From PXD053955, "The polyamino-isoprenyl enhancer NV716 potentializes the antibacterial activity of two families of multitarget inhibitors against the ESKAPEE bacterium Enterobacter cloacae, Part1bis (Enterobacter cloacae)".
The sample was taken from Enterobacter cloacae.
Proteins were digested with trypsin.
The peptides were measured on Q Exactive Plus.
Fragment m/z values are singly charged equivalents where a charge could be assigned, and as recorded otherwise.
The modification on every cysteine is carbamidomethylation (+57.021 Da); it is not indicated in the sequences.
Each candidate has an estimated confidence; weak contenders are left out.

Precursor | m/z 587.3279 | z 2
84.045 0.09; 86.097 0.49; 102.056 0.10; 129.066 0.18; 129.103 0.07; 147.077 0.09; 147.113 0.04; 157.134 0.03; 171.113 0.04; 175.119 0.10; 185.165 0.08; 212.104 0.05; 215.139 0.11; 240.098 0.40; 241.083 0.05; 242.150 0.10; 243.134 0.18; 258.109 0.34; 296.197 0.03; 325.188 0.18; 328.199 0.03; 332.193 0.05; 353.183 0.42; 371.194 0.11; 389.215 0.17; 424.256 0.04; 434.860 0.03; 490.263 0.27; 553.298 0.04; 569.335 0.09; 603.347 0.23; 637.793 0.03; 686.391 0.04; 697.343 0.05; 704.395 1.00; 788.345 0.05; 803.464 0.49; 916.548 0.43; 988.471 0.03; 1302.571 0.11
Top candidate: EQLVTLTGGQK 99%
Modified residues: none
Elemental formula: C50H88N14O18
Precursor error: +1.0 ppm
Matched intensity: 78%
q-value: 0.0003
Residues whose order the peaks leave open: E1-Q2, G9-Q10
Identified fragments: {"84.045": "immonium E-H2O", "86.097": "immonium L/I", "102.056": "a1+", "129.103": "y1-H2O+", "147.113": "y1+", "215.139": "int TL", "240.098": "b2-H2O+", "241.083": "b2-NH3+", "242.150": "int QL", "258.109": "b2+", "332.193": "y3+", "353.183": "b3-H2O+", "371.194": "b3+", "389.215": "y4+", "490.263": "y5+", "553.298": "b5-H2O+", "603.347": "y6+", "686.391": "y7-H2O+", "704.395": "y7+", "803.464": "y8+", "916.548": "y9+"}